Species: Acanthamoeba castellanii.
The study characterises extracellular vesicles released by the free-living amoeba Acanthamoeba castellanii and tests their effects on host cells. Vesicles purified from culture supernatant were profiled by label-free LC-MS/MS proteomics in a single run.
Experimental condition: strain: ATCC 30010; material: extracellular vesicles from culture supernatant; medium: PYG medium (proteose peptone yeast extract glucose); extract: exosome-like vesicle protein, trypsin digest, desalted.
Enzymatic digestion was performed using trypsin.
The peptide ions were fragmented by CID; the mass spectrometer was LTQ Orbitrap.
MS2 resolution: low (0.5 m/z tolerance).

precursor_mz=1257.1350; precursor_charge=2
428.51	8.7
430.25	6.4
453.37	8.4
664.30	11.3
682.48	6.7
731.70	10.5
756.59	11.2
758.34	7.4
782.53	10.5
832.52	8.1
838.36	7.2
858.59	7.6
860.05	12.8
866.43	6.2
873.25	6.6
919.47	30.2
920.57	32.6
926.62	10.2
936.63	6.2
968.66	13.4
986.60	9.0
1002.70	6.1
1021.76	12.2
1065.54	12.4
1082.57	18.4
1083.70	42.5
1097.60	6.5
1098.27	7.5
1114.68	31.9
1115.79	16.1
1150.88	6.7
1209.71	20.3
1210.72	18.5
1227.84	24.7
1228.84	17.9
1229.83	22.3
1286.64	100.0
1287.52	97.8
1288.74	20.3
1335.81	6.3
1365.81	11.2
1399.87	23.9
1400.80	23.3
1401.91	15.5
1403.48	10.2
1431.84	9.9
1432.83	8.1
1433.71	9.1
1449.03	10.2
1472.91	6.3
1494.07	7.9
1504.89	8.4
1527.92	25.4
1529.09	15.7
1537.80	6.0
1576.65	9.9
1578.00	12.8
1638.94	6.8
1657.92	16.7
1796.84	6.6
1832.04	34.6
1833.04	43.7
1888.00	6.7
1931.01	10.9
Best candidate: IVLTAEETEGALGFYSTDGELLGK (0.90)
Monoisotopic mass: 2512.2585 Da
Precursor error: -1.2 ppm
Share of listed intensity explained: 56%
Cleavages seen: 10 of 23
Protein: Leucine-binding protein domain-containing protein (ACA1_279470, L8H749)
Observed mass: 2512.255 Da
Peak assignments:
428.51	8.7 <n/a>
430.25	6.4 <y4>
453.37	8.4 <n/a>
664.30	11.3 <n/a>
682.48	6.7 <n/a>
731.70	10.5 <y7>
756.59	11.2 <b7>
758.34	7.4 <n/a>
782.53	10.5 <n/a>
832.52	8.1 <y8>
838.36	7.2 <n/a>
858.59	7.6 <n/a>
860.05	12.8 <n/a>
866.43	6.2 <n/a>
873.25	6.6 <n/a>
919.47	30.2 <y9>
920.57	32.6 <n/a>
926.62	10.2 <n/a>
936.63	6.2 <n/a>
968.66	13.4 <b9-H2O>
986.60	9.0 <b9>
1002.70	6.1 <n/a>
1021.76	12.2 <n/a>
1065.54	12.4 <y10-NH3>
1082.57	18.4 <y10>
1083.70	42.5 <n/a>
1097.60	6.5 <b11-NH3>
1098.27	7.5 <n/a>
1114.68	31.9 <b11>
1115.79	16.1 <b11 isotope>
1150.88	6.7 <n/a>
1209.71	20.3 <b12-H2O>
1210.72	18.5 <b12-H2O isotope>
1227.84	24.7 <b12>
1228.84	17.9 <b12 isotope>
1229.83	22.3 <y11>
1286.64	100.0 <y12>
1287.52	97.8 <y12 isotope>
1288.74	20.3 <n/a>
1335.81	6.3 <n/a>
1365.81	11.2 <n/a>
1399.87	23.9 <y13>
1400.80	23.3 <y13 isotope>
1401.91	15.5 <n/a>
1403.48	10.2 <n/a>
1431.84	9.9 <b14>
1432.83	8.1 <b14 isotope>
1433.71	9.1 <n/a>
1449.03	10.2 <n/a>
1472.91	6.3 <n/a>
1494.07	7.9 <n/a>
1504.89	8.4 <n/a>
1527.92	25.4 <y15>
1529.09	15.7 <y15 isotope>
1537.80	6.0 <n/a>
1576.65	9.9 <n/a>
1578.00	12.8 <n/a>
1638.94	6.8 <y16-H2O>
1657.92	16.7 <n/a>
1796.84	6.6 <n/a>
1832.04	34.6 <n/a>
1833.04	43.7 <n/a>
1888.00	6.7 <n/a>
1931.01	10.9 <n/a>